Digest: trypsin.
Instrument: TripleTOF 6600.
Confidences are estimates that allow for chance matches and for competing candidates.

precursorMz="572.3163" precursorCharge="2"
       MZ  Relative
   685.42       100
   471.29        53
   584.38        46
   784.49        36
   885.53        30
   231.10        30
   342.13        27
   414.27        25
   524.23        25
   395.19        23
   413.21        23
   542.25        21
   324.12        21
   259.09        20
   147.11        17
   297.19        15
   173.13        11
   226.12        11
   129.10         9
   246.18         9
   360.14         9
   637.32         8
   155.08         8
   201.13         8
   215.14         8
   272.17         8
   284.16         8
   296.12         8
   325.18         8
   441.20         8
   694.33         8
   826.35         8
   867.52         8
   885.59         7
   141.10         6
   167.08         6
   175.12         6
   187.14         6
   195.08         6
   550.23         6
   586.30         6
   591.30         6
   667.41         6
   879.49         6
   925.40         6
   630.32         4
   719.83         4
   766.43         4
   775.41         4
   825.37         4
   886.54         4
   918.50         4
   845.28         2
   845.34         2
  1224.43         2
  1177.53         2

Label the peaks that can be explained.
{"y7": 685.42, "y5": 471.29, "y6": 584.38, "y8": 784.49, "y9": 885.53, "a2": 231.10, "b3-H2O": 342.13, "y4": 414.27, "b5-H2O": 542.25, "b2": 259.09, "y1": 147.11, "y1-H2O": 129.10, "y2": 246.18, "b3": 360.14, "internal GP": 155.08, "internal TV": 201.13, "internal TL": 215.14, "b4-H2O": 441.20, "y9-H2O": 867.52, "internal TL-CO": 187.14, "y7-H2O": 667.41}

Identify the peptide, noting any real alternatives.
EETVTLGPAVK
Confidence: confident, 99%
Other candidates: nothing close

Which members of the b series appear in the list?
b2 and b3.